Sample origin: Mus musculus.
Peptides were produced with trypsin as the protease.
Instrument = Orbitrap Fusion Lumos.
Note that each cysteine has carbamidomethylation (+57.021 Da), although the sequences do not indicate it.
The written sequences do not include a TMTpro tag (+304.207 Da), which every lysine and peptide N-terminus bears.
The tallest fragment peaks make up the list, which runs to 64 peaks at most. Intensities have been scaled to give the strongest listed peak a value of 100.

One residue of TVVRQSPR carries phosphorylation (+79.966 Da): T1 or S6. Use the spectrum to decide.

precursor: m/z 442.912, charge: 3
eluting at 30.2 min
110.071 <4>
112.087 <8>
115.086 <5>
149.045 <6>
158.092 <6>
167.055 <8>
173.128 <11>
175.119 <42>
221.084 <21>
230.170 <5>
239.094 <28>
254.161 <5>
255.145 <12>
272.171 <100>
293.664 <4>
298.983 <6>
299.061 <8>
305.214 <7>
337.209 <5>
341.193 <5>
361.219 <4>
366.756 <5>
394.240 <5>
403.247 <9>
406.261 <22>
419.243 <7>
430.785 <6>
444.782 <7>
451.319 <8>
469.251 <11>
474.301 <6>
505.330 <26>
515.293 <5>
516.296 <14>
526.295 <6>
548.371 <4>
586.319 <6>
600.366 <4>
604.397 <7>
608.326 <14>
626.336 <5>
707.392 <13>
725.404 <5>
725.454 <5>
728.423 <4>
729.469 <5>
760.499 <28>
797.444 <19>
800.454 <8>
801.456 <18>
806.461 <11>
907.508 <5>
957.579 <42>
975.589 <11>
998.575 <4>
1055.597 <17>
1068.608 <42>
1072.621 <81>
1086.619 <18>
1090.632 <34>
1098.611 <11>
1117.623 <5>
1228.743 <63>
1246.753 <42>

For b1 at 406.261, b2 at 505.330 and b4 at 760.499, S6 gives a match and placement on T1 gives none. site: S6 | peptide: TVVRQS(ph)PR.

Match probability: 99%
Matched peaks:
- 175.119: y1
- 272.171: y2
- 406.261: b1
- 505.330: b2
- 604.397: b3
- 760.499: b4
- 444.782: b5 2+
- 158.092: y1-NH3
- 254.161: y2-H2O
- 255.145: y2-NH3
- 341.193: y3-H3PO4
- 469.251: y4-H3PO4
- 957.579: b6-H3PO4
- 112.087: imm. R-NH3
- 305.214: intact tag